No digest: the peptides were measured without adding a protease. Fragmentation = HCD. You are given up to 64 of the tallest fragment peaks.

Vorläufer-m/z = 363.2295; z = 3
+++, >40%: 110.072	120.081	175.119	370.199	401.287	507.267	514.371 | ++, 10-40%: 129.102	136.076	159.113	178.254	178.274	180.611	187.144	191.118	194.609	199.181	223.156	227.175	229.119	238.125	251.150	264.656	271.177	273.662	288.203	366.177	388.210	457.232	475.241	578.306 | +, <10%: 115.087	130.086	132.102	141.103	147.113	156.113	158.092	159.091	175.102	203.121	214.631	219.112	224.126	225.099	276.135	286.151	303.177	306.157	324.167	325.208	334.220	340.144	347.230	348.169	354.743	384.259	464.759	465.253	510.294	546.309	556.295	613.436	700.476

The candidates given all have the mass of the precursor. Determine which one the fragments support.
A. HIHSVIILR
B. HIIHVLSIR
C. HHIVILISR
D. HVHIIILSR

A. The b and y ion matches total 11 for A, 3 for B, 4 for C and 1 for D.

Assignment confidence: 0.99
Peak annotations: 175.119 is y1 +R, 288.203 is y2 +L, 401.287 is y3 +I, 514.371 is y4 +I, 613.436 is y5 +V, 700.476 is y6 +S, 251.150 is b2 +HI, 388.210 is b3 +H, 194.609 is b3 2+, 475.241 is b4 +S, 238.125 is b4 2+, 158.092 is y1-NH3, 271.177 is y2-NH3, 384.259 is y3-NH3, 370.199 is b3-H2O, 457.232 is b4-H2O, 229.119 is b4-H2O 2+, 556.295 is b5-H2O, 223.156 is a2, 199.181 is II-CO internal, 225.099 is HS internal, 227.175 is II internal, 306.157 is HSV-H2O internal, 324.167 is HSV internal, 110.072 is Imm-H